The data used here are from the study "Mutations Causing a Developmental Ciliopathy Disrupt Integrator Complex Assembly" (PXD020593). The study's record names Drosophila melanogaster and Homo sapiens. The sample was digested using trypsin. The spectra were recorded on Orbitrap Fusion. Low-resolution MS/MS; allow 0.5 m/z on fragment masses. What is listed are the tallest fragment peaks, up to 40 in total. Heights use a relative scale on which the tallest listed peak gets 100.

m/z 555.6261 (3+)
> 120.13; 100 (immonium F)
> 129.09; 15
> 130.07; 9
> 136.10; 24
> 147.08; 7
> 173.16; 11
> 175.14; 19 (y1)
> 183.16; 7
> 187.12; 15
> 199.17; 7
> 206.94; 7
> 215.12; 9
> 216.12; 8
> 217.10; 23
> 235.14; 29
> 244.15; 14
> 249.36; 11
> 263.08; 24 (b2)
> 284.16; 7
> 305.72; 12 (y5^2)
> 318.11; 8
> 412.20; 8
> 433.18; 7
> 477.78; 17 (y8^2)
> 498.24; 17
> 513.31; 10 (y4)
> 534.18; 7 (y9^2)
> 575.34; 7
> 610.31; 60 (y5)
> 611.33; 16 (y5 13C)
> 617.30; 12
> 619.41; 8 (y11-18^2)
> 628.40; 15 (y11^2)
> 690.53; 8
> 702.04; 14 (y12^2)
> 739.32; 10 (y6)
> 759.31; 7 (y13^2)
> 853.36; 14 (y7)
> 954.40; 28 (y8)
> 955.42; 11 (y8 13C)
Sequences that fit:
  FDFSTITNEPPLKR | secure
Elemental formula: C76H117N19O23 | Theoretical neutral mass: 1663.8570 Da | Precursor error: -0.3 ppm | Explained intensity: 58% | Backbone bonds with an ion: 10 of 13 | Protein's organism: Drosophila melanogaster | Observed mass: 1663.856 Da